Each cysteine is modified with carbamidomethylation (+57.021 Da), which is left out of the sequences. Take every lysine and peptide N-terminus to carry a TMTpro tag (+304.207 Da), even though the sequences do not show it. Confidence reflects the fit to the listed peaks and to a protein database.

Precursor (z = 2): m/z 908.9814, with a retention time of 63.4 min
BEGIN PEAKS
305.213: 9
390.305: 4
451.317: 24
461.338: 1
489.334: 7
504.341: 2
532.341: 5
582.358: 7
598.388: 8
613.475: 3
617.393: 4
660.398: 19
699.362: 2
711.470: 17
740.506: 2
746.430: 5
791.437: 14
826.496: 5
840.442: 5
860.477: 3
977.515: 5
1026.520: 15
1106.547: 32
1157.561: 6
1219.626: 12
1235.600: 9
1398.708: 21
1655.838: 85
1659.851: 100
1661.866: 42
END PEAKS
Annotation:
451.32: y1
1398.71: y8
660.40: b3
1026.52: y5
791.44: b4
1235.60: b7
305.21: whole tag
582.36: y2
1157.56: y6
532.34: b2
840.44: y4
977.52: b5
504.34: a2
Match: NLQMWEEMK
Conf.: almost certain, 99%
Elemental formula: C68[13C]14H131N15[15N]4O22S2
Cleavages seen: 7 of 8
From protein: Bifunctional glutamate/proline--tRNA ligase (EPRS1, P07814)
Residues: 319-327
Organism: Homo sapiens
Stretches of unproven order: none

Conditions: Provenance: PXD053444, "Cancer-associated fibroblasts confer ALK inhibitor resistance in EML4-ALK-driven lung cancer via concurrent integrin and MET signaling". The sample material stems from Homo sapiens. Recorded for this sample: run type: fraction series; extract: whole proteome (no phospho-enrichment); tmt channels: vehicle (DMSO) or ALK inhibitor (AL1), monoculture or coculture with fibroblasts, 4 replicates each; fraction: 17. For digestion, trypsin was used. Instrument of acquisition: Q Exactive.